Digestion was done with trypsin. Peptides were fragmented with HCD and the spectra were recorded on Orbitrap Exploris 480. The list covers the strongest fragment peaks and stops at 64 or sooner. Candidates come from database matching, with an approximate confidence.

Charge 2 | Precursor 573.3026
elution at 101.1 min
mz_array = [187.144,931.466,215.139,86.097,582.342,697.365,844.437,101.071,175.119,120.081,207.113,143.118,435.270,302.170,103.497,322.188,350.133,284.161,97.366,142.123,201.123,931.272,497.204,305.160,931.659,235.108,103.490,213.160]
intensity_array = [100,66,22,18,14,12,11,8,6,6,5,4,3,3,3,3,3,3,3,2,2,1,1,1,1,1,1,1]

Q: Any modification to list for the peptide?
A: No, nothing to report.

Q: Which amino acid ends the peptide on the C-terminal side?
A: That is arginine (R).

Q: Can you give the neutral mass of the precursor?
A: 1144.591 Da. Working: subtract the proton mass 1.00728 from the m/z, then multiply by 2.

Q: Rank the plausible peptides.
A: TLSFDFLFR (99%)

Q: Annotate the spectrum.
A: a2 = 187.144, y7 = 931.466, b2 = 215.139, imm(L/I) = 86.097, y4 = 582.342, y5 = 697.365, y6 = 844.437, y1 = 175.119, imm(F) = 120.081, internal SF-CO = 207.113, y3 = 435.270, b3 = 302.170, y2 = 322.188, internal SFD = 350.133, b3-H2O = 284.161, internal LS = 201.123, internal SFDF = 497.204, y2-NH3 = 305.160, internal SF = 235.108

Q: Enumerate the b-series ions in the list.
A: b2 and b3.

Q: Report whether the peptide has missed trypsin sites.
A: Count: 0.

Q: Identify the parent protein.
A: L-asparagine ABC transporter membrane protein / L-glutamine ABC transporter membrane protein / L-glutamate ABC transporter membrane protein / L-aspartate ABC transporter membrane protein (Pden_0794, A1B062), residues 57 to 65.

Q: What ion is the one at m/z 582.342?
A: What appears at m/z 582.342 is y4, namely the last 4 residues (FLFR), charge 1+.